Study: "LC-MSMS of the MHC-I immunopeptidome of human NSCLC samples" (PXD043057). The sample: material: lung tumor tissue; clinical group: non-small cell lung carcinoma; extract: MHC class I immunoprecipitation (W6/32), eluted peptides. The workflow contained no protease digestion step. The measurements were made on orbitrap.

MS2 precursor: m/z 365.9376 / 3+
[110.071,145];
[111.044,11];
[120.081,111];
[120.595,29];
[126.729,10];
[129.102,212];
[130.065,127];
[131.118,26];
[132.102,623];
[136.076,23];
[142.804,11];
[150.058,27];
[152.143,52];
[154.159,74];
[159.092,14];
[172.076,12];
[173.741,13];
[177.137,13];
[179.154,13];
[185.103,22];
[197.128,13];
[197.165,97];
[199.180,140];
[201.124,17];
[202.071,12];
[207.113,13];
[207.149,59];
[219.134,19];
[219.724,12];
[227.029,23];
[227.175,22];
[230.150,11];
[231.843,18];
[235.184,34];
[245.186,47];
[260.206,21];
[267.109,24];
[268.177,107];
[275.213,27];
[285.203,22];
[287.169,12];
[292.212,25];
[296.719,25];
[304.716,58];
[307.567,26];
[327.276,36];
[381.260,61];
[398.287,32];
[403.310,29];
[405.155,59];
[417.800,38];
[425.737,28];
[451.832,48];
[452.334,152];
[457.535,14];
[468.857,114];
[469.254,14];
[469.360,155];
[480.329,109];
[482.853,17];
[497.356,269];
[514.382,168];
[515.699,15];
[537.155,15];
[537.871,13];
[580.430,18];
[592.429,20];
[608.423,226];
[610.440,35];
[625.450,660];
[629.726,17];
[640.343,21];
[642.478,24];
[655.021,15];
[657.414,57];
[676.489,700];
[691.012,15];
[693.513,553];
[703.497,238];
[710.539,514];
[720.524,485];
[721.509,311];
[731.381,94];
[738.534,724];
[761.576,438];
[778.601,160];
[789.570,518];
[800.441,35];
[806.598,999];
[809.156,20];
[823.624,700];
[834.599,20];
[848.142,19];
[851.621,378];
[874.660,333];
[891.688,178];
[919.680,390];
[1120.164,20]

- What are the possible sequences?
  KRLVKILLL (confidence 0.99)

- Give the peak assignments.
  132.10 is y1, 227.18 is y2-18, 245.19 is y2, 268.18 is b2-17, 285.20 is b2, 304.72 is b5-17^2+, 381.26 is b3-17, 398.29 is b3, 417.80 is b7-17^2+, 469.36 is a4, 480.33 is b4-17, 482.85 is b8^2+, 497.36 is b4, 608.42 is b5-17, 625.45 is b5, 710.54 is a6, 720.52 is b6-18, 721.51 is b6-17, 738.53 is b6, 823.62 is a7, 834.60 is b7-17, 851.62 is b7

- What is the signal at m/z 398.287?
  At m/z 398.287: b3, corresponding to the first 3 residues (KRL), charge 1+.

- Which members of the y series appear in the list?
  y1 and y2.

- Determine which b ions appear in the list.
  b2, b3, b4, b5, b6, b7 and b8.